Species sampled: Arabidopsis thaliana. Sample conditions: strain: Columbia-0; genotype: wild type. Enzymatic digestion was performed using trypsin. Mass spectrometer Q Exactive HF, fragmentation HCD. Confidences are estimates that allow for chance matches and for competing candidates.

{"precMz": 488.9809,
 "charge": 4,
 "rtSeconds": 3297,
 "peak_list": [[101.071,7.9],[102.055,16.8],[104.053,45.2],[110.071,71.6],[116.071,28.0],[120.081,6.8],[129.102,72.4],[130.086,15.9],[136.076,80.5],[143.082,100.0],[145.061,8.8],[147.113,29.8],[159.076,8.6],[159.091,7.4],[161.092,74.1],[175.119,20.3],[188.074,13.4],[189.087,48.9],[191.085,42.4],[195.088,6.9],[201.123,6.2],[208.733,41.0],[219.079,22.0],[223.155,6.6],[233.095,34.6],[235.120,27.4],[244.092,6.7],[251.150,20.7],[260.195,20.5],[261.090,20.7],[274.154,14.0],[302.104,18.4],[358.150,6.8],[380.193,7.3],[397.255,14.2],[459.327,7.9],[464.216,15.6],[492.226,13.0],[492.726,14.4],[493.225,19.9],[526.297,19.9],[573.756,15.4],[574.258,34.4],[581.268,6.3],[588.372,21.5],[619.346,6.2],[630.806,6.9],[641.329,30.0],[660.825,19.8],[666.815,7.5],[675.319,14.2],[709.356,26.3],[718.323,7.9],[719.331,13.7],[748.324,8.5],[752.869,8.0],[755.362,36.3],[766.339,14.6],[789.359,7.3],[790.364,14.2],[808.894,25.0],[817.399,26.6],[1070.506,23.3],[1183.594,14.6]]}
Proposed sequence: TSMESPHLSDLNDEHIK (99%)
Modified residues: none; Elemental formula: C81H129N23O31S; Mass error: -0.0 ppm; Intensity explained: 45%; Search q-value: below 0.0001; Order taken from the database: T1-S2, S9-L11
Peak labels: {"102.055": "Imm-E", "104.053": "Imm-M", "110.071": "Imm-H", "129.102": "y1-H2O", "130.086": "y1-NH3", "147.113": "y1", "161.092": "a2", "189.087": "b2", "260.195": "y2", "380.193": "int. EHI", "397.255": "y3", "526.297": "y4", "641.329": "y5", "660.825": "y11(2+)", "709.356": "y12(2+)", "752.869": "y13(2+)", "755.362": "y6", "808.894": "y14-NH3(2+)", "817.399": "y14(2+)", "1070.506": "y9", "1183.594": "y10"}
Probably co-isolated: YKVDIAIYGHAHNYER/4 at m/z 488.00, with y1 175.119, y4 581.268, b5 619.346, y5 718.323, y6 789.359